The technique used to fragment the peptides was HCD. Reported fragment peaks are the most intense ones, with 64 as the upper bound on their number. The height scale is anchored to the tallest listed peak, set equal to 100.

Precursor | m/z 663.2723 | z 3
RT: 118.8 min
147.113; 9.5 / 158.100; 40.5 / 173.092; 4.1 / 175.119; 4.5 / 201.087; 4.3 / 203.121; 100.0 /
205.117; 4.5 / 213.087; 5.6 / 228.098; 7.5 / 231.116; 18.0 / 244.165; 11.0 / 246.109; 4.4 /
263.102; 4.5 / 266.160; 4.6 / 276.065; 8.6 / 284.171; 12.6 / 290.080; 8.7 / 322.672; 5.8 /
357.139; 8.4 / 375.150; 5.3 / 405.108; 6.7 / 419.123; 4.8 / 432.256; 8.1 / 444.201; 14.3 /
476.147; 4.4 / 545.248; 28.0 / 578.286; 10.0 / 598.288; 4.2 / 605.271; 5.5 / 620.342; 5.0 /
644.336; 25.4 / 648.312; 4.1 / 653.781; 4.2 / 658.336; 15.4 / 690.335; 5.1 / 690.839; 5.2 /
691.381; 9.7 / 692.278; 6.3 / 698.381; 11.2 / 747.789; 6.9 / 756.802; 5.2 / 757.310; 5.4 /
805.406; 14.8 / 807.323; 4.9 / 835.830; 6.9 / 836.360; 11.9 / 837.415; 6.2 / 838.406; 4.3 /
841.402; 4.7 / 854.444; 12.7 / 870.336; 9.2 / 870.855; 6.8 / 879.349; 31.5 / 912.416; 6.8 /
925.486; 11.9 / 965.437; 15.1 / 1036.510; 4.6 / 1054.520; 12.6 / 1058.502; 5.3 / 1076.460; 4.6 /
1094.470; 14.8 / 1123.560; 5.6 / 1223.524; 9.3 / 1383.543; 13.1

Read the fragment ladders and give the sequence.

The precursor appears at m/z 663.2723 with charge 3+; its neutral mass is 1986.795 Da.

y ladder, starting at 19.018 for water plus a proton, read from the C-terminus:
y1 147.113: +128.095 = K
y2 284.171: +137.058 = H
y3 444.201: +160.030 = C(+57.02)
y4 545.248: +101.047 = T
y5 658.336: +113.088 = L/I
y6 805.406: +147.070 = F
y7 965.437: +160.031 = C(+57.02)
y8 1094.470: +129.033 = E
y9 1223.524: +129.054 = E
y10 1383.543: +160.019 = C(+57.02)
MH+ minus the last y ion: 604.26 = a gap, not read here

b ladder from the N-terminus, baseline proton = 1.007:
b2 231.116: +230.109 = possibly E + T, or M + V (order not shown)
b ion 605.271: +374.155 = a gap, not read here

Sequence with mass gaps: (230.109 Da)(374.155 Da)C(cam)EEC(cam)FLTC(cam)HK. L = Leu or Ile.

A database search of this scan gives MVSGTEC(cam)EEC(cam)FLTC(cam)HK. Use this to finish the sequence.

230.109: MV, 230.109 by calculation
374.155: SGTE, 374.144 by calculation
Calculated mass 1986.794 Da; observed 1986.795 Da.

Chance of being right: 0.99
Fragment annotation: y1 = 147.113, a2 = 203.121, internal SGT-H2O = 228.098, b2 = 231.116, internal SGT = 246.109, y2-H2O = 266.160, y2 = 284.171, internal EC(cam) = 290.080, internal SGTE = 375.150, internal EC(cam)E = 419.123, y3 = 444.201, y4 = 545.248, b6 = 605.271, y5 = 658.336, y10++ = 692.278, y11-H2O++ = 747.789, y11++ = 756.802, y11++ M+1 = 757.310, y6 = 805.406, y12++ = 807.323, y13++ = 835.830, y14-H2O++ = 870.336, y14++ = 879.349, y7 = 965.437, y8-H2O = 1076.460, y8 = 1094.470, y9 = 1223.524, y10 = 1383.543